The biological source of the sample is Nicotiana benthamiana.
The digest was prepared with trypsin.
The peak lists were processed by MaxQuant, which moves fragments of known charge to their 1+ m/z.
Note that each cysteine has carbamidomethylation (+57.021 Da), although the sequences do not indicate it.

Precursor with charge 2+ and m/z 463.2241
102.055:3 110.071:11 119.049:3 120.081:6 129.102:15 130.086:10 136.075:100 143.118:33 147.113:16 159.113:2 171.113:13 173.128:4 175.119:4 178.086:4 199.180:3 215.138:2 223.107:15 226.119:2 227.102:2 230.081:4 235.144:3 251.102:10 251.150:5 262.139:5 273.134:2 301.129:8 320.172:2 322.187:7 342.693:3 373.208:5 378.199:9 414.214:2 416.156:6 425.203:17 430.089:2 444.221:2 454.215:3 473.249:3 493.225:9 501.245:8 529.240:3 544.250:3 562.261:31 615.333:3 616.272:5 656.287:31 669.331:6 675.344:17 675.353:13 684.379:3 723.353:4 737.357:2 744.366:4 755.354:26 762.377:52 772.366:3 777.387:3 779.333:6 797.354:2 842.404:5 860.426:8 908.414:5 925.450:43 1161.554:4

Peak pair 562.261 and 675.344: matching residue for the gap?
The spacing of 113.083 matches leucine or isoleucine (L/I), whose residue mass is 113.084.

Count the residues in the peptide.
It has 7 residues.

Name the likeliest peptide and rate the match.
YSIHYDK, confident, 99%

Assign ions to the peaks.
immonium H 110.071
y1-H2O 129.102
y1-NH3 130.086
immonium Y 136.075
y1 147.113
a2 223.107
b2 251.102
internal IH 251.150
y2 262.139
internal HY-CO 273.134
internal HY 301.129
internal IHY 414.214
internal HYD 416.156
y3 425.203
prec-H2O^2+ 454.215
a4 473.249
b4 501.245
internal IHYD 529.240
y4-H2O 544.250
y4 562.261
y5 675.344
y6-H2O 744.366
y6 762.377
b6 779.333

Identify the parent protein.
THO complex subunit 4B-like (LOC104216779, A0A1U7VJW1, Nicotiana sylvestris), residues 19 to 25 (other genes whose proteins hold it: 3).

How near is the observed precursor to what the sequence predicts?
The calculated m/z equals 463.2243; accordingly, the error equals -0.5 ppm.

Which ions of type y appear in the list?
y1, y2, y3, y4, y5 and y6.

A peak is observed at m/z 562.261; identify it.
The ion observed at m/z 562.261 is y4. It represents the last 4 residues (HYDK), charge 1+.